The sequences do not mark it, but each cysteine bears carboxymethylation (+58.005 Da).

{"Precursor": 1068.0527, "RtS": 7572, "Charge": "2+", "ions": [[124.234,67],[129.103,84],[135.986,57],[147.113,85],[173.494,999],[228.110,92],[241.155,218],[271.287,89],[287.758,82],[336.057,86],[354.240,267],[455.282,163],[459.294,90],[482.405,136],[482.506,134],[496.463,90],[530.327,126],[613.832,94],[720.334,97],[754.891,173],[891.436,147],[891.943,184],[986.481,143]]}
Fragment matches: b3 = 354.240, b2 = 241.155, y17++ iso1 = 891.943, y14++ = 754.891, b4 = 455.282, y17++ = 891.436, b19-NH3++ = 986.481, y5 = 530.327, y4 = 459.294, y1 = 147.113, y1-H2O = 129.103
Best candidate: [+27.9949]-IVITGDADIDHDQALAQAIK (weak)
Precursor neutral mass: 2134.091 Da

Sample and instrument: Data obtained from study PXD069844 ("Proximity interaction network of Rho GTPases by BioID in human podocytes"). The sample was prepared from Homo sapiens. Recorded for this sample: material: immortalized podocytes, streptavidin pulldown; treatment: BioID bait Cdc42; genotype: wild type. For digestion, trypsin was used. Instrument: Orbitrap Fusion.